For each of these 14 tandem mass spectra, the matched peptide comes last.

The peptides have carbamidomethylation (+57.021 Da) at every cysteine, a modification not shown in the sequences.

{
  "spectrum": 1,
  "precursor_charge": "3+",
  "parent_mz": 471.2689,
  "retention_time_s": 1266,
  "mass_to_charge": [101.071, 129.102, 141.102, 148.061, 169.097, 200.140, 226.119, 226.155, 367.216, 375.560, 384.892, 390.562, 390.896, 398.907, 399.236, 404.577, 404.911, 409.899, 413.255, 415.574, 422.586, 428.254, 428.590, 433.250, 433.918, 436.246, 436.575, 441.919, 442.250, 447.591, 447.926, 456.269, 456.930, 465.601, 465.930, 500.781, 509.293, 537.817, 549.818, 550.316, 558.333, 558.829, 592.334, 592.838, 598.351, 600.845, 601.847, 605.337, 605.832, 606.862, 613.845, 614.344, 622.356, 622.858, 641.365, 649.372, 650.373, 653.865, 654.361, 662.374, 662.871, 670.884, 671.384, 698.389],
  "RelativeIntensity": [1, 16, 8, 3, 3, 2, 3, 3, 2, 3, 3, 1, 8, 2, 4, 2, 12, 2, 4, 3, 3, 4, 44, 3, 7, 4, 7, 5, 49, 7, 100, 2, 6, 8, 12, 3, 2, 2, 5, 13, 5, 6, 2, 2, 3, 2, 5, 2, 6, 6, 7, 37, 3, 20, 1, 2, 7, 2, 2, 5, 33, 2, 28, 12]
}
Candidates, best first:
1) APQVWRRRTLE - highly likely
Protein match: U3 small nucleolar ribonucleoprotein protein MPP10 (MPHOSPH10, O00566)
Fragment assignments:
mz,ion
101.071,immonium Q
141.102,a(2)
148.061,y(1)
169.097,b(2)
447.591,y(10)+++
549.818,y(8)-NH3++
613.845,y(9)-NH3++
622.356,y(9)++
662.374,y(10)-NH3++
670.884,y(10)++

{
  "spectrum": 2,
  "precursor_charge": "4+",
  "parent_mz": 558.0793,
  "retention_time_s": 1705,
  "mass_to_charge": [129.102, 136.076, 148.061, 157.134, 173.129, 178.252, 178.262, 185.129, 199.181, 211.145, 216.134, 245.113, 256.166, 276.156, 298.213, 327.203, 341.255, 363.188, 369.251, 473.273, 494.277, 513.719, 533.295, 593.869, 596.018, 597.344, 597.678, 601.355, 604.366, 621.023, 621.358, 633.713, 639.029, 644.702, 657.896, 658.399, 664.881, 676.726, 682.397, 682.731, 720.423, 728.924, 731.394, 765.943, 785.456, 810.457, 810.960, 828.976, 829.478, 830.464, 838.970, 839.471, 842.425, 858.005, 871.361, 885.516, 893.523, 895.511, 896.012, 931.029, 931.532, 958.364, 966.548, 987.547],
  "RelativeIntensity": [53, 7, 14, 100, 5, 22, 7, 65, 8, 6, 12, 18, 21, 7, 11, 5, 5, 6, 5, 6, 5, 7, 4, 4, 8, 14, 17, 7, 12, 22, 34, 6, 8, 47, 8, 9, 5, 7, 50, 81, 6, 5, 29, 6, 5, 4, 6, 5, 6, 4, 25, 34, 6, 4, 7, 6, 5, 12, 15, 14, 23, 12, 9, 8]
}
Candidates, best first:
1) ALLAALGYKNVKKQPTGLSKE - almost certain
Protein match: Multiple myeloma tumor-associated protein 2 (MMTAG2, Q9BU76)
Fragment assignments:
mz,ion
136.076,immonium Y
148.061,y(1)
157.134,a(2)
185.129,b(2)
216.134,int SK
256.166,int LAA
276.156,y(2)
298.213,b(3)
341.255,a(4)
363.188,y(3)
369.251,b(4)
494.277,y(9)++
533.295,y(5)
597.344,y(16)+++
597.678,y(16)+++ iso1
621.023,y(17)+++
621.358,y(17)+++ iso1
644.702,y(18)+++
664.881,y(12)++
682.397,y(19)+++
682.731,y(19)+++ iso1
728.924,y(13)++
731.394,y(7)
810.457,y(14)++
810.960,y(14)++ iso1
830.464,y(15)-NH3++
838.970,y(15)++
839.471,y(15)++ iso1
842.425,y(8)-NH3
895.511,y(16)++
896.012,y(16)++ iso1
931.029,y(17)++
931.532,y(17)++ iso1
966.548,y(18)++
987.547,y(9)

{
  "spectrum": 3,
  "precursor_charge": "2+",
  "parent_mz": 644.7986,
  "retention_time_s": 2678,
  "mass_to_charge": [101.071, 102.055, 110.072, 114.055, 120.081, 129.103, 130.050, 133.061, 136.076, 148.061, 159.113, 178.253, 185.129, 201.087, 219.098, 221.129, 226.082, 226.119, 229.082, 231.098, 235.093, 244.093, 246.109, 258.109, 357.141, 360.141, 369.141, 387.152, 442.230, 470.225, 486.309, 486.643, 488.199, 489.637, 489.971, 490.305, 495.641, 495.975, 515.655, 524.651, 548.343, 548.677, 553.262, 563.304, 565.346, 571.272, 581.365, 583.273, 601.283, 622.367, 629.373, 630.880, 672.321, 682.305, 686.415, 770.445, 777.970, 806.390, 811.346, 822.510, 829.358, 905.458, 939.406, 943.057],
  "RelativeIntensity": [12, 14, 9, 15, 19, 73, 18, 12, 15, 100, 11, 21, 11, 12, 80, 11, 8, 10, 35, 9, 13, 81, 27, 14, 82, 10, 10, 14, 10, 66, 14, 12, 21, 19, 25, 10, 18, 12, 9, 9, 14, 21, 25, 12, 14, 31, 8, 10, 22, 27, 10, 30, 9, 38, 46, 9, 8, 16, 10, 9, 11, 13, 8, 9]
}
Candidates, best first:
1) [Acetyl]-ADQLTEEQIAE - almost certain
Protein match: Calmodulin-1 (CALM1, P0DP23)
Fragment assignments:
mz,ion
101.071,immonium Q
102.055,immonium E
114.055,b(1)
130.050,y(1)-H2O
148.061,y(1)
201.087,a(2)
219.098,y(2)
229.082,b(2)
357.141,b(3)
360.141,int TEE
369.141,int EEQ-H2O
387.152,int EEQ
442.230,y(4)-H2O
470.225,b(4)
488.199,int TEEQ
553.262,b(5)-H2O
571.272,b(5)
682.305,b(6)-H2O
811.346,b(7)-H2O
829.358,b(7)
939.406,b(8)-H2O

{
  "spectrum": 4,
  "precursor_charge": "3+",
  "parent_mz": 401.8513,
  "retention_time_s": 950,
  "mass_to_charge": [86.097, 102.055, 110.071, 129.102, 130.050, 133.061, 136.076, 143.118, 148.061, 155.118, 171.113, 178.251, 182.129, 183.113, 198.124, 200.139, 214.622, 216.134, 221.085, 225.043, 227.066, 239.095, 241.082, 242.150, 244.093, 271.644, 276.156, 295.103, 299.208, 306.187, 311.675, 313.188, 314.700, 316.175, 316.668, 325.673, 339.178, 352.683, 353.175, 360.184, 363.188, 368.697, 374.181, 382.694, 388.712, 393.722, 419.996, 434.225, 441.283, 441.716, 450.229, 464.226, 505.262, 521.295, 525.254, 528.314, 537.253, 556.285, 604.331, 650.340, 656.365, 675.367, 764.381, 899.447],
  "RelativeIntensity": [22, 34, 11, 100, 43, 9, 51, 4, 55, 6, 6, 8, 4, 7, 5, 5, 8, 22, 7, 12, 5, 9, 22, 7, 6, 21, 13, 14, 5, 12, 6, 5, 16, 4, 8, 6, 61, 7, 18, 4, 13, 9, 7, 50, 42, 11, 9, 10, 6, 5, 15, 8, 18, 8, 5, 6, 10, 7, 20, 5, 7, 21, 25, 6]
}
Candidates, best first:
1) DQHRINYEE - almost certain
Protein match: Neuroguidin (NGDN, Q8NEJ9)
Fragment assignments:
mz,ion
86.097,immonium L/I
102.055,immonium E
110.071,immonium H
130.050,y(1)-H2O
136.076,immonium Y
148.061,y(1)
227.066,b(2)-NH3
244.093,b(2)
316.668,b(5)-H2O++
325.673,b(5)++
374.181,b(6)-NH3++
382.694,b(6)++
464.226,b(7)++
521.295,int HRIN
537.253,b(4)
650.340,b(5)
764.381,b(6)

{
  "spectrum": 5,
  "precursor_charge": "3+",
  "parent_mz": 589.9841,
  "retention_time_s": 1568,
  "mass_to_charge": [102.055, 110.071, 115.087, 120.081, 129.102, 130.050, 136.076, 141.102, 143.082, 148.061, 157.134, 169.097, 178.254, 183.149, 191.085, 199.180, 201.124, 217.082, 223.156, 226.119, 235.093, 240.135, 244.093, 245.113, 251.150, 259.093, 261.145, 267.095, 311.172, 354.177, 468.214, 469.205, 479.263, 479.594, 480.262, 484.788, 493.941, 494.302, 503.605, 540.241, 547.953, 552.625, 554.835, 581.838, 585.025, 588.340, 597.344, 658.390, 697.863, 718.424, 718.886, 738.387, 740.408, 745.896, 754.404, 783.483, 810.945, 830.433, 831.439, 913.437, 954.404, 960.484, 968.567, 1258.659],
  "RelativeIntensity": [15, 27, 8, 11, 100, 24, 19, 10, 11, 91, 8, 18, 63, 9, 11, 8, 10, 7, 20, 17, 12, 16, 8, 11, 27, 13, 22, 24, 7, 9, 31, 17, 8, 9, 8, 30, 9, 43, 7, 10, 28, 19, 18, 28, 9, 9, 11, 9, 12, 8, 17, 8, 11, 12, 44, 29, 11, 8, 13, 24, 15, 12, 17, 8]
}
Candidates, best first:
1) HLAKNKYIPQQDALE - highly likely
Protein match: FERM, ARHGEF and pleckstrin domain-containing protein 1 (FARP1, Q9Y4F1)
Fragment assignments:
mz,ion
102.055,immonium E
110.071,immonium H
130.050,y(1)-H2O
136.076,immonium Y
148.061,y(1)
223.156,a(2)
251.150,b(2)
261.145,y(2)
354.177,int PQQ
469.205,int PQQD
484.788,b(8)++
540.241,int PQQDA
588.340,b(10)-H2O++
597.344,b(10)++
718.886,b(12)++
745.896,b(13)-NH3++
754.404,b(13)++
810.945,b(14)++
968.567,b(8)

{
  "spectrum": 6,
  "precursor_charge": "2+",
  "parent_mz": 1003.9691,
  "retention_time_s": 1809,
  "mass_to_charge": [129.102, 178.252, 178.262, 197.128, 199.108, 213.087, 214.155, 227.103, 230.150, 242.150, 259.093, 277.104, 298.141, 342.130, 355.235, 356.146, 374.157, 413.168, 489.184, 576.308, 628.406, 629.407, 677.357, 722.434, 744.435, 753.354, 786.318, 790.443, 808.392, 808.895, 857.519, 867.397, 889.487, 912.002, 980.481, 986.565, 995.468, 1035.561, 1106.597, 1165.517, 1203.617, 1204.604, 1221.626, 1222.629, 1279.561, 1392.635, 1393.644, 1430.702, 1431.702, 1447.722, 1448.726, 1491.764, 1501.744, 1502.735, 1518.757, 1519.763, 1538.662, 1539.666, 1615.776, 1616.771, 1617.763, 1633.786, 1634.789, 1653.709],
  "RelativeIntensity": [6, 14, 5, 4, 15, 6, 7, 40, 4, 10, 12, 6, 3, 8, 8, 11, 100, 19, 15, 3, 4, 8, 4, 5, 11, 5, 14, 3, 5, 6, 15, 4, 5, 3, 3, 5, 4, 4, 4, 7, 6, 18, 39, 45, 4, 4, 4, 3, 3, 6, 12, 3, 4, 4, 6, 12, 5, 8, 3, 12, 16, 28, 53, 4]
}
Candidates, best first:
1) QLLNPRPSEADPEADPEE - almost certain
Protein match: Protein AATF (AATF, Q9NY61)
Fragment assignments:
mz,ion
199.108,int PE-CO
213.087,int DP
214.155,a(2)
227.103,int PE
242.150,b(2)
259.093,y(2)-H2O
277.104,y(2)
298.141,int PEA
342.130,int DPE
355.235,b(3)
356.146,y(3)-H2O
374.157,y(3)
413.168,int EADP
489.184,y(4)
722.434,b(6)
786.318,y(7)
808.392,b(15)-H2O++
808.895,b(15)-H2O++ iso1
889.487,b(8)-NH3
1035.561,b(9)
1106.597,b(10)
1203.617,b(11)-H2O
1204.604,b(11)-NH3
1221.626,b(11)
1222.629,b(11) iso1
1430.702,b(13)-NH3
1431.702,b(13)-NH3 iso1
1447.722,b(13)
1501.744,b(14)-NH3
1502.735,b(14)-NH3 iso1
1518.757,b(14)
1538.662,y(14)
1539.666,y(14) iso1
1615.776,b(15)-H2O
1616.771,b(15)-NH3
1617.763,b(15)-NH3 iso1
1633.786,b(15)
1634.789,b(15) iso1

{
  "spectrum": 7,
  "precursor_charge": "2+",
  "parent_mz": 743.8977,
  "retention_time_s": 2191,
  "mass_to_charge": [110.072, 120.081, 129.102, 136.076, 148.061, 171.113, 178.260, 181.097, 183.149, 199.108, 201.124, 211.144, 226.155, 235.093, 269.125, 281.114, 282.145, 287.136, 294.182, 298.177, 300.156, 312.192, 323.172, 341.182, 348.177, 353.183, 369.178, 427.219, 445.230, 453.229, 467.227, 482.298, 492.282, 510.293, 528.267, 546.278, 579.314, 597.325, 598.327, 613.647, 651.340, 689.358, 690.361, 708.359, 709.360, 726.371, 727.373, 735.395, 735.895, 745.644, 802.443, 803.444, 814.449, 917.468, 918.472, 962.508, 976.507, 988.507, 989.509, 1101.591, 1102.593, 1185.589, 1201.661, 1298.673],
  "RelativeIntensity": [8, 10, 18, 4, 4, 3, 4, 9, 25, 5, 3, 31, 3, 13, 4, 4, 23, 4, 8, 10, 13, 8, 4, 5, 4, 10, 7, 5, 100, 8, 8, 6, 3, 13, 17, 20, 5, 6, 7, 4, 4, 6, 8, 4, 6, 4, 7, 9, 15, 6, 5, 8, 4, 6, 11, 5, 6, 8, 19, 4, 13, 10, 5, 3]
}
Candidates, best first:
1) QGTVLADIAQSRVE - highly likely
Protein match: Acyl-CoA dehydrogenase family member 10 (ACAD10, Q6JQN1)
Fragment assignments:
mz,ion
148.061,y(1)
269.125,b(3)-H2O
287.136,b(3)
369.178,b(4)-NH3
689.358,y(6)
802.443,y(7)
917.468,y(8)
988.507,y(9)
1101.591,y(10)

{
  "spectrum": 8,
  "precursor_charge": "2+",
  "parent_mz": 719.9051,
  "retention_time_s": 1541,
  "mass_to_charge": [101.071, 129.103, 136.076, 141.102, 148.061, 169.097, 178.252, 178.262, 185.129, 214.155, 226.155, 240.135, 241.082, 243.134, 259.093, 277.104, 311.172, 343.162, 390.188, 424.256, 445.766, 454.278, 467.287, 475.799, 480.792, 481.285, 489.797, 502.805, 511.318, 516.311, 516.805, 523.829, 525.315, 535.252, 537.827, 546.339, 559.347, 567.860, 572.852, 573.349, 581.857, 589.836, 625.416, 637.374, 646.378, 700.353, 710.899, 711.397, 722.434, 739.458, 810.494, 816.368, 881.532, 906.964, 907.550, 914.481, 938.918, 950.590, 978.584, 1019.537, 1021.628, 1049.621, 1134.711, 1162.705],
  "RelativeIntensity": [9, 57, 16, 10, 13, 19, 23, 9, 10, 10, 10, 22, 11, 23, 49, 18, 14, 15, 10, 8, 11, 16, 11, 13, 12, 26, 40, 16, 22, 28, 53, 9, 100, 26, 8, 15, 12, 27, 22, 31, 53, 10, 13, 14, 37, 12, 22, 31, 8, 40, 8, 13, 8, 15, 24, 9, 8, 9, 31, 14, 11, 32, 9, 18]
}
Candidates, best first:
1) QLRKVNPAAALEE - almost certain
Protein match: U3 small nucleolar RNA-associated protein 14 homolog A (UTP14A, Q9BVJ6)
Fragment assignments:
mz,ion
101.071,a(1)
141.102,int PA-CO
148.061,y(1)
169.097,int PA
185.129,int AL
214.155,a(2)
240.135,int PAA
243.134,int LE
259.093,y(2)-H2O
277.104,y(2)
311.172,int VNP
390.188,y(3)
424.256,int PAAAL
445.766,b(8)-NH3++
454.278,b(8)++
480.792,b(9)-H2O++
481.285,b(9)-NH3++
489.797,b(9)++
516.311,b(10)-H2O++
516.805,b(10)-NH3++
525.315,b(10)++
572.852,b(11)-H2O++
573.349,b(11)-NH3++
581.857,b(11)++
625.416,b(5)
637.374,b(12)-H2O++
646.378,b(12)++
700.353,y(7)
710.899,prec-H2O++
711.397,prec-NH3++
722.434,b(6)-NH3
739.458,b(6)
907.550,b(8)
950.590,a(9)
978.584,b(9)
1021.628,a(10)
1049.621,b(10)
1134.711,a(11)
1162.705,b(11)

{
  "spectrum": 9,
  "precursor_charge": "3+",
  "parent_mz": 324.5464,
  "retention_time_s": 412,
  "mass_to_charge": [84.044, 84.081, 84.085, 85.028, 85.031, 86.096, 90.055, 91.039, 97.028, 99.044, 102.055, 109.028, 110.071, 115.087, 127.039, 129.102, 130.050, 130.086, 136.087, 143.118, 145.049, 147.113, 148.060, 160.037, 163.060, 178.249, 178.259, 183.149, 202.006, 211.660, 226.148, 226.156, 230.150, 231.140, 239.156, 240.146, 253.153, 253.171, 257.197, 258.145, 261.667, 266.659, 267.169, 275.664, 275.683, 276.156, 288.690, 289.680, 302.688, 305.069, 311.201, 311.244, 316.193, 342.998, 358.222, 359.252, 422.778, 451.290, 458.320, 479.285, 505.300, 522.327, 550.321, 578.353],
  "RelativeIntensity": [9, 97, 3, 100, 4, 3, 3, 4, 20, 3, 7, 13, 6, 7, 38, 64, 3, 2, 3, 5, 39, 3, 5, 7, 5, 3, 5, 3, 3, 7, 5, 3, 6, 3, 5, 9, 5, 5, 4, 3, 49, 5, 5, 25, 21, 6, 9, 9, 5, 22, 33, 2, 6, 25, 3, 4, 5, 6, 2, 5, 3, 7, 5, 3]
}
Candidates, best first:
1) KKPLTKKE - highly likely
Protein match: Probable ATP-dependent RNA helicase DHX37 (DHX37, Q8IY37)
Fragment assignments:
mz,ion
84.044,immonium E-H2O
84.081,immonium K-NH3
86.096,immonium L/I
102.055,immonium E
129.102,b(2)++
130.050,y(1)-H2O
148.060,y(1)
253.153,y(4)++
257.197,b(2)
258.145,y(2)-H2O
276.156,y(2)
358.222,y(6)++
505.300,y(4)

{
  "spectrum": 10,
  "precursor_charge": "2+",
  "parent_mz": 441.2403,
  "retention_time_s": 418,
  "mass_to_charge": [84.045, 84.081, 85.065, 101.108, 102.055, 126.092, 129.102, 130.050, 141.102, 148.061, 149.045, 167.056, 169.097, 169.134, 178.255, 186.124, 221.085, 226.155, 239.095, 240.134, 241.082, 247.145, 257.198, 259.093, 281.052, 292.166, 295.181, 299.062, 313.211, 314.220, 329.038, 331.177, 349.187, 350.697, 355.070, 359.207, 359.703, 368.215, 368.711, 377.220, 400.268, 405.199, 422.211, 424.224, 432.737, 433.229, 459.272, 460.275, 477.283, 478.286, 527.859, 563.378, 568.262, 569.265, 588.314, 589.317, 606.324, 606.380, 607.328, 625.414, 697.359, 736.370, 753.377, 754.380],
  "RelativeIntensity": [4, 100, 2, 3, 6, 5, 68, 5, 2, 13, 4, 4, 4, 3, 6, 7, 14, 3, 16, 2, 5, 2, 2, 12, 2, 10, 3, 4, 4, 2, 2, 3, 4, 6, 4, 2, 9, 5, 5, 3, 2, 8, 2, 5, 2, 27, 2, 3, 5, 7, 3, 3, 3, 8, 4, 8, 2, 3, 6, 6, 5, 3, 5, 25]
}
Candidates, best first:
1) KGKYKEE - highly likely
Fragment assignments:
mz,ion
84.045,immonium E-H2O
84.081,immonium K-NH3
101.108,a(1)
102.055,immonium E
130.050,y(1)-H2O
148.061,y(1)
169.097,b(2)-NH3
186.124,b(2)
259.093,y(2)-H2O
314.220,b(3)
405.199,y(3)
459.272,b(4)-H2O
477.283,b(4)
568.262,y(4)
753.377,y(6)

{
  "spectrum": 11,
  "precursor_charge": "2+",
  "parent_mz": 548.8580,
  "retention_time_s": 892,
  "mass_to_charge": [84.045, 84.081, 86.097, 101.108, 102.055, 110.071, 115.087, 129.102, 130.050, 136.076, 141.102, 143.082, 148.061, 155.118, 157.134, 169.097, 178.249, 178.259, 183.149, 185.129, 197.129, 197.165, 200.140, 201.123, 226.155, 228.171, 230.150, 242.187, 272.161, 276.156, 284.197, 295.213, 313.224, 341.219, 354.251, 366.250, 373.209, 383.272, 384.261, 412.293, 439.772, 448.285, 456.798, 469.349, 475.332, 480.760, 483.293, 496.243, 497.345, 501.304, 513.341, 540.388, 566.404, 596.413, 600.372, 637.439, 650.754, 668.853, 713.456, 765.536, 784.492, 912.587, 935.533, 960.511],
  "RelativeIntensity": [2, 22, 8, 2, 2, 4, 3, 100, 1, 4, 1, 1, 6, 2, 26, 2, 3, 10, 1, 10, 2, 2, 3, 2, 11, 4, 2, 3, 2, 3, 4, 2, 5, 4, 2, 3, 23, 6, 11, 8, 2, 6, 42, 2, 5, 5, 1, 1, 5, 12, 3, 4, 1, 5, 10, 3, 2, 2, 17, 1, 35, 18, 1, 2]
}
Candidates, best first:
1) AIKALVKPKE - almost certain
Protein match: Large ribosomal subunit protein eL29 (RPL29, P47914)
Fragment assignments:
mz,ion
84.045,immonium E-H2O
84.081,immonium K-NH3
86.097,immonium L/I
101.108,immonium K
102.055,immonium E
130.050,y(1)-H2O
148.061,y(1)
157.134,a(2)
185.129,b(2)
200.140,int KA
226.155,int KP
228.171,int VK
242.187,int IK
276.156,y(2)
284.197,int ALV
295.213,b(3)-H2O
313.224,b(3)
354.251,int KPK
366.250,b(4)-H2O
373.209,y(3)
384.261,b(4)
412.293,int KALV
448.285,y(8)-NH3++
456.798,y(8)++
469.349,a(5)
475.332,b(9)++
483.293,y(4)-H2O
497.345,b(5)
501.304,y(4)
513.341,y(9)++
596.413,b(6)
600.372,y(5)
713.456,y(6)
784.492,y(7)
912.587,y(8)

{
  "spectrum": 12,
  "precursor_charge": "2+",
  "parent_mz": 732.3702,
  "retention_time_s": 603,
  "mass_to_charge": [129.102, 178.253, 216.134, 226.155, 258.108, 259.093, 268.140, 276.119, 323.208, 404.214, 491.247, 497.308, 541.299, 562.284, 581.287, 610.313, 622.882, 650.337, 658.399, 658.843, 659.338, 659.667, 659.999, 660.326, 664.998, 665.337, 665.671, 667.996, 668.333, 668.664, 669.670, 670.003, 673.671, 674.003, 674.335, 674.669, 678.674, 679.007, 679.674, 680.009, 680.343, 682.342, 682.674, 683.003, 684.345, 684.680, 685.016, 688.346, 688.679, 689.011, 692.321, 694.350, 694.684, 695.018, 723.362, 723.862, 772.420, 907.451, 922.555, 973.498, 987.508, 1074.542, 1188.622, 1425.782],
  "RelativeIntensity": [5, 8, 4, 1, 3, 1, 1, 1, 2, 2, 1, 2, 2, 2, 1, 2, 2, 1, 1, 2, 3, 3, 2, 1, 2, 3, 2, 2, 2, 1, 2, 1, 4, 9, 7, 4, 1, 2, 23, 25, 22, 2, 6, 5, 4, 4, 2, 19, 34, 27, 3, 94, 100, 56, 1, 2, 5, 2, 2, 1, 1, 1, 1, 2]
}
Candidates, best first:
1) SSSKSSQPLASKQE - highly likely
Protein match: High mobility group protein HMG-I/HMG-Y (HMGA1, P17096)
Fragment assignments:
mz,ion
258.108,y(2)-H2O
259.093,y(2)-NH3
276.119,y(2)
404.214,y(3)
491.247,y(4)
562.284,y(5)
650.337,b(13)-NH3++
658.843,b(13)++
680.343,y(13)-NH3++
692.321,b(7)
723.362,prec-H2O++
723.862,prec-NH3++
772.420,y(7)
973.498,b(10)
987.508,y(9)
1074.542,y(10)
1188.622,b(12)

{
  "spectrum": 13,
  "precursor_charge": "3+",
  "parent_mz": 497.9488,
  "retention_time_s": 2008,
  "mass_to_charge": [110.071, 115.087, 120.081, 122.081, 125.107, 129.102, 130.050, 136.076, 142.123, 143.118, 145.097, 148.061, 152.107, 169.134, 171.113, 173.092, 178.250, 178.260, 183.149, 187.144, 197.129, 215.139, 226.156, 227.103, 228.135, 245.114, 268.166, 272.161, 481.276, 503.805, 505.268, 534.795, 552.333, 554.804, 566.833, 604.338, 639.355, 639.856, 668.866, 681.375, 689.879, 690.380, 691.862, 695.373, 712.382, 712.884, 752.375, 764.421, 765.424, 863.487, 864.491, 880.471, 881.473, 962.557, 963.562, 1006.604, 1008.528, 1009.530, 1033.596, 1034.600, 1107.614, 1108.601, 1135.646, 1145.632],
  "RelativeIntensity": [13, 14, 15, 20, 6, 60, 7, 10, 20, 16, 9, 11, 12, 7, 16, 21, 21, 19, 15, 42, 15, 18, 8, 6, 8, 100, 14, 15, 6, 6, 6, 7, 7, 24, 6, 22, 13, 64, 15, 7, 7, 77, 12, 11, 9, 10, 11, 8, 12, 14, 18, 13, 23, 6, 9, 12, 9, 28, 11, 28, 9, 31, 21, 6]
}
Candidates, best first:
1) LTAVVQKRFGFPE - almost certain
Protein match: Small ribosomal subunit protein uS3 (RPS3, P23396)
Fragment assignments:
mz,ion
120.081,immonium F
130.050,y(1)-H2O
148.061,y(1)
187.144,a(2)
197.129,b(2)-H2O
215.139,b(2)
227.103,y(2)-H2O
245.114,y(2)
268.166,b(3)-H2O
272.161,int TAV
639.355,y(11)++
689.879,y(12)++
752.375,y(6)
880.471,y(7)
1008.528,y(8)

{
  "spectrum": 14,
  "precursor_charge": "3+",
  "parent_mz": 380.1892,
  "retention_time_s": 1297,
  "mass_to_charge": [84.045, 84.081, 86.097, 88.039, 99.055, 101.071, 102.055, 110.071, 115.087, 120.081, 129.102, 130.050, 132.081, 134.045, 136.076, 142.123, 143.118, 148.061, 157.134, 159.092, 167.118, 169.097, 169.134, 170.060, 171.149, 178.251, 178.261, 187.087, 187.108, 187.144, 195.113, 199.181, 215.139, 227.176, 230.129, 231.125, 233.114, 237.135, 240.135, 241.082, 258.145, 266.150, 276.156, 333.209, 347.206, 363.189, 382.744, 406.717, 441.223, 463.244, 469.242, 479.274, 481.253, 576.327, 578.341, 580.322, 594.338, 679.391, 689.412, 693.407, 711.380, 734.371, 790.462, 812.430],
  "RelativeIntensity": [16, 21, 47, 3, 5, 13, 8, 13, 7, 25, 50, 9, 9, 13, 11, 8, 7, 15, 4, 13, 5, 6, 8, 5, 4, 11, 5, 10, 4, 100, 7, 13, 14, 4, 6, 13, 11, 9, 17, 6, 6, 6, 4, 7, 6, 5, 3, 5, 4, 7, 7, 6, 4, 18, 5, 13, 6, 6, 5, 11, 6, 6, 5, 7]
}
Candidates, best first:
1) AWFNEKSKE - highly likely
Protein match: Keratin, type I cytoskeletal 10 (KRT10, P13645)
Fragment assignments:
mz,ion
84.045,immonium E-H2O
84.081,immonium K-NH3
102.055,immonium E
120.081,immonium F
130.050,y(1)-H2O
148.061,y(1)
159.092,immonium W
230.129,a(2)
258.145,y(2)-H2O
276.156,y(2)
363.189,y(3)
441.223,y(7)++
734.371,y(6)

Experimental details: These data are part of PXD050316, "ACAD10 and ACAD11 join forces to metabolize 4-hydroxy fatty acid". Taxon: Homo sapiens. Digested with Glu-C. MS instrument: Orbitrap Fusion Lumos | fragmentation: HCD.